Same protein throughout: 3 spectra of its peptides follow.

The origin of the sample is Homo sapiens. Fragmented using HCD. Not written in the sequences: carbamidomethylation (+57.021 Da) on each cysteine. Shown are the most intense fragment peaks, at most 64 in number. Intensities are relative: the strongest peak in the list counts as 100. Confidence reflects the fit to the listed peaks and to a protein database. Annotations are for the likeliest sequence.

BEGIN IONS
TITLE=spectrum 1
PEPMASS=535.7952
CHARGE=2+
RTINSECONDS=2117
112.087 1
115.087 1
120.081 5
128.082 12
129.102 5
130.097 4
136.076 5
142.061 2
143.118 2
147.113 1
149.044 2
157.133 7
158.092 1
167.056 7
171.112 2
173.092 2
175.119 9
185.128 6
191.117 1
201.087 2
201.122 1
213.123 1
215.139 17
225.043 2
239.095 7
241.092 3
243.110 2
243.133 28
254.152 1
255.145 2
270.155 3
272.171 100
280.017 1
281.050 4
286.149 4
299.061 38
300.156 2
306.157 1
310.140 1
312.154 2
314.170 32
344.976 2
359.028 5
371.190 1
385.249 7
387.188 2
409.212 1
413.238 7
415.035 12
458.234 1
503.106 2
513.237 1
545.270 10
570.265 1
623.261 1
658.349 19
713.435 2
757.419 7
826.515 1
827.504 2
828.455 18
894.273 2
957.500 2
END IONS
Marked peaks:
m/z 175.119: y1 +R
m/z 272.171: y2 +P
m/z 458.234: y4 +AD
m/z 545.270: y5 +S
m/z 658.349: y6 +L
m/z 757.419: y7 +V
m/z 828.455: y8 +A
m/z 957.500: y9 +E
m/z 243.133: b2 +IE
m/z 314.170: b3 +A
m/z 413.238: b4 +V
m/z 158.092: y1-NH3
m/z 255.145: y2-NH3
m/z 215.139: a2
m/z 143.118: AV-CO internal
m/z 171.112: AV internal
m/z 173.092: EA-CO internal
m/z 201.087: EA internal
m/z 201.122: LS internal
m/z 300.156: EAV internal
m/z 387.188: LSAD internal
m/z 112.087: Imm-R-NH3
Best candidate: IEAVLSADPR, firm, 99%

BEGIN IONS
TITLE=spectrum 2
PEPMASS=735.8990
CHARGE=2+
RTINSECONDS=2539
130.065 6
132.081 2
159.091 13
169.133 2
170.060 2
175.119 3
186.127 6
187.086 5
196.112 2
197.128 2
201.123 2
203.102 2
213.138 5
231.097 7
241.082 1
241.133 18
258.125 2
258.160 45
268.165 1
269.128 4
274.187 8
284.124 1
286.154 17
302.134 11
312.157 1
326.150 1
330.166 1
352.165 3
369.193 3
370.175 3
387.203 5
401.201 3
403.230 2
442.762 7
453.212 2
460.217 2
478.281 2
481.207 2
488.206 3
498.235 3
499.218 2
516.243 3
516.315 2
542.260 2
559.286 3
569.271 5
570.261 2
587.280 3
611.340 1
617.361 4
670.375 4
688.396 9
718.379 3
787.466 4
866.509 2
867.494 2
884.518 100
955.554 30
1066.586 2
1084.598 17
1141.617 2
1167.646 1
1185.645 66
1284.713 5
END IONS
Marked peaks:
m/z 175.119: y1 +R
m/z 274.187: y2 +V
m/z 403.230: y3 +E
m/z 516.315: y4 +L
m/z 617.361: y5 +T
m/z 688.396: y6 +A
m/z 787.466: y7 +V
m/z 884.518: y8 +P
m/z 442.762: y8++
m/z 955.554: y9 +A
m/z 478.281: y9++
m/z 1084.598: y10 +E
m/z 1185.645: y11 +T
m/z 1284.713: y12 +V
m/z 286.154: b2 +WV
m/z 387.203: b3 +T
m/z 516.243: b4 +E
m/z 587.280: b5 +A
m/z 866.509: y8-H2O
m/z 867.494: y8-NH3
m/z 1066.586: y10-H2O
m/z 369.193: b3-H2O
m/z 498.235: b4-H2O
m/z 569.271: b5-H2O
m/z 258.160: a2
m/z 559.286: a5
m/z 169.133: PV-CO internal
m/z 197.128: PV internal
m/z 201.123: VT internal
m/z 203.102: TE-CO internal
m/z 231.097: TE internal
m/z 268.165: APV internal
m/z 284.124: TEA-H2O internal
m/z 302.134: TEA internal
m/z 312.157: VTE-H2O internal
m/z 330.166: VTE internal
m/z 401.201: VTEA internal
m/z 611.340: PVATLE internal
m/z 159.091: Imm-W
Best candidate: WVTEAPVATLEVR, firm, 99%

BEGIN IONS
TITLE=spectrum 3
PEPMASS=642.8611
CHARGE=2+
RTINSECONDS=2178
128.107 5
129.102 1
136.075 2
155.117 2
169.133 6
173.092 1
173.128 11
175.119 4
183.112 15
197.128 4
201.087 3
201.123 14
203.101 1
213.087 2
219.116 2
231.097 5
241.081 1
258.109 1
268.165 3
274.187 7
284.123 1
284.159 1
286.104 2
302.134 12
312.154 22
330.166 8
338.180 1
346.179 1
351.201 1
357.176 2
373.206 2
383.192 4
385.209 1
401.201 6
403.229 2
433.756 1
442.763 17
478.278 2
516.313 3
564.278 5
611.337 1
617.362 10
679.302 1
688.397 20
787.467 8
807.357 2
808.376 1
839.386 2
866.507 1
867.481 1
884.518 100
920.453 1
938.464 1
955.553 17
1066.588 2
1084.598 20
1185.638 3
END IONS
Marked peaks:
m/z 175.119: y1 +R
m/z 274.187: y2 +V
m/z 403.229: y3 +E
m/z 516.313: y4 +L
m/z 617.362: y5 +T
m/z 688.397: y6 +A
m/z 787.467: y7 +V
m/z 884.518: y8 +P
m/z 442.763: y8++
m/z 955.553: y9 +A
m/z 478.278: y9++
m/z 1084.598: y10 +E
m/z 1185.638: y11 +T
m/z 201.123: b2 +VT
m/z 330.166: b3 +E
m/z 401.201: b4 +A
m/z 866.507: y8-H2O
m/z 433.756: y8-H2O++
m/z 1066.588: y10-H2O
m/z 183.112: b2-H2O
m/z 312.154: b3-H2O
m/z 383.192: b4-H2O
m/z 173.128: a2
m/z 373.206: a4
m/z 169.133: PV-CO internal
m/z 173.092: AT internal
m/z 197.128: PV internal
m/z 201.087: EA internal
m/z 203.101: TE-CO internal
m/z 213.087: TE-H2O internal
m/z 231.097: TE internal
m/z 268.165: APV internal
m/z 284.123: TEA-H2O internal
m/z 302.134: TEA internal
m/z 611.337: PVATLE internal
Best candidate: VTEAPVATLEVR, firm, 99%

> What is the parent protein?
tRNA (adenine(37)-N6)-methyltransferase (TRMO, Q9BU70).

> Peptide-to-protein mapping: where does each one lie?
WVTEAPVATLEVR (328-340), VTEAPVATLEVR (329-340), IEAVLSADPR (375-384).

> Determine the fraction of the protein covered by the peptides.
23/441 residues (5%).